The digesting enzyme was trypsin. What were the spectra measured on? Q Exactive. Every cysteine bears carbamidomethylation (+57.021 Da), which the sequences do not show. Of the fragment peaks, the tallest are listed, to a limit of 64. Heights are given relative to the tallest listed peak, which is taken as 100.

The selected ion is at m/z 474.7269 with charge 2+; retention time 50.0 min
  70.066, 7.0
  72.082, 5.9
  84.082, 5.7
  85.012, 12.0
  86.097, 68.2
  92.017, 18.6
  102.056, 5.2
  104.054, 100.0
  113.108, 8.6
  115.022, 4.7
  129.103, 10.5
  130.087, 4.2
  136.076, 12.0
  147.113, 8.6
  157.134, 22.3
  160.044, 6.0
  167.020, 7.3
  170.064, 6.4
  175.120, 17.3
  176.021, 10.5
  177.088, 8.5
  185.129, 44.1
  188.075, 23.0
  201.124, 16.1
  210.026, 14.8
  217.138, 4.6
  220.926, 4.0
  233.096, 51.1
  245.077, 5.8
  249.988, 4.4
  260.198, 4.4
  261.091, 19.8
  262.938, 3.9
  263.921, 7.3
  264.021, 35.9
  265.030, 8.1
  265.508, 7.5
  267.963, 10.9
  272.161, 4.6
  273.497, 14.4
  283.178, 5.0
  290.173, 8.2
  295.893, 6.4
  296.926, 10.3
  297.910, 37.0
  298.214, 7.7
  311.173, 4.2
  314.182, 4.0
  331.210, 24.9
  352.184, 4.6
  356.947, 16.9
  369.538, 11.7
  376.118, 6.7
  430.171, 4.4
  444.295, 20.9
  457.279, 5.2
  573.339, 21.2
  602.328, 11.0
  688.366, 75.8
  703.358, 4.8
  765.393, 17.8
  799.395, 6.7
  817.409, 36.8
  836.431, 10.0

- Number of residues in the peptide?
  It contains 8 residues.

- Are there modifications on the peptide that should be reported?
  None to report.

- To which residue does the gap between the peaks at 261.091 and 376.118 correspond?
  For a gap of 115.027, the match is aspartate (D), with residue mass 115.027.

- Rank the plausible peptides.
  MEDEIGVR
Reliability: high
Close rivals: none

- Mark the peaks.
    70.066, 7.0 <?>
  72.082, 5.9 <immonium V>
  84.082, 5.7 <?>
  85.012, 12.0 <?>
  86.097, 68.2 <immonium L/I>
  92.017, 18.6 <?>
  102.056, 5.2 <immonium E>
  104.054, 100.0 <immonium M>
  113.108, 8.6 <?>
  115.022, 4.7 <?>
  129.103, 10.5 <?>
  130.087, 4.2 <?>
  136.076, 12.0 <?>
  147.113, 8.6 <?>
  157.134, 22.3 <?>
  160.044, 6.0 <?>
  167.020, 7.3 <?>
  170.064, 6.4 <?>
  175.120, 17.3 <y1>
  176.021, 10.5 <?>
  177.088, 8.5 <?>
  185.129, 44.1 <?>
  188.075, 23.0 <?>
  201.124, 16.1 <?>
  210.026, 14.8 <?>
  217.138, 4.6 <?>
  220.926, 4.0 <?>
  233.096, 51.1 <a2>
  245.077, 5.8 <internal-ED>
  249.988, 4.4 <?>
  260.198, 4.4 <?>
  261.091, 19.8 <b2>
  262.938, 3.9 <?>
  263.921, 7.3 <?>
  264.021, 35.9 <?>
  265.030, 8.1 <?>
  265.508, 7.5 <?>
  267.963, 10.9 <?>
  272.161, 4.6 <?>
  273.497, 14.4 <?>
  283.178, 5.0 <?>
  290.173, 8.2 <?>
  295.893, 6.4 <?>
  296.926, 10.3 <?>
  297.910, 37.0 <?>
  298.214, 7.7 <?>
  311.173, 4.2 <?>
  314.182, 4.0 <y3-17>
  331.210, 24.9 <y3>
  352.184, 4.6 <?>
  356.947, 16.9 <?>
  369.538, 11.7 <?>
  376.118, 6.7 <b3>
  430.171, 4.4 <?>
  444.295, 20.9 <y4>
  457.279, 5.2 <?>
  573.339, 21.2 <y5>
  602.328, 11.0 <?>
  688.366, 75.8 <y6>
  703.358, 4.8 <?>
  765.393, 17.8 <?>
  799.395, 6.7 <y7-18>
  817.409, 36.8 <y7>
  836.431, 10.0 <?>

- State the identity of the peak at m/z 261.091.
  m/z 261.091 is assigned as b2, that is, the first 2 residues (ME), charge 1+.

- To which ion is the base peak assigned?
  mz=104.054; ion=immonium M; description=the immonium ion of methionine

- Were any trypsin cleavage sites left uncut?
  Missed sites: 0.